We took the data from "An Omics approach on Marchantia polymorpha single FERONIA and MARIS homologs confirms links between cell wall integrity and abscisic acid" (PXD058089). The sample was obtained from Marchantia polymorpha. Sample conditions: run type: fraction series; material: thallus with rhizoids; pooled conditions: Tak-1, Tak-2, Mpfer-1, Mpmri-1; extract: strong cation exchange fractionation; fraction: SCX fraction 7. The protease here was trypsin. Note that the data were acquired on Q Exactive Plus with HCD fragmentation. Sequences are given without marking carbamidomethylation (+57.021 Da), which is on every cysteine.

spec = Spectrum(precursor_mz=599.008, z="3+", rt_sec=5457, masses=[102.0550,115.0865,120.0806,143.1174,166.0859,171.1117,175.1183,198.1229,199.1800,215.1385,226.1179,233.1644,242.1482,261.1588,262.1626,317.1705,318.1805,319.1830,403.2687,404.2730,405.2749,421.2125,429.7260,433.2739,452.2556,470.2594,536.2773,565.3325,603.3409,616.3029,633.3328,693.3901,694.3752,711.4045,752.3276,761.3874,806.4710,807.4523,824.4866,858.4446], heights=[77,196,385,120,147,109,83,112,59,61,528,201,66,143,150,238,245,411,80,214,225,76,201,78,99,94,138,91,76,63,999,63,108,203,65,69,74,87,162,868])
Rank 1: QLINLELLPQPPYTR
Confidence: 99%
Molecular formula: C83H135N21O23
Calculated monoisotopic mass: 1794.0040 Da
Explained intensity: 58%
Stretches of unproven order: Q1-L2, I3-E6, P12-T14
Fragment ions:
ion	m/z
y1	175.1183
y4	536.2773
y5	633.3328
y5²⁺	317.1705
y6	761.3874
y7	858.4446
y7²⁺	429.7260
b2	242.1482
b6	711.4045
b7	824.4866
y5-NH3	616.3029
b5-NH3	565.3325
b6-H2O	693.3901
b6-NH3	694.3752
b7-H2O	806.4710
b7-NH3	807.4523
internal PQ-CO	198.1229
internal PQ	226.1179
internal INLE	470.2594
immonium E	102.0550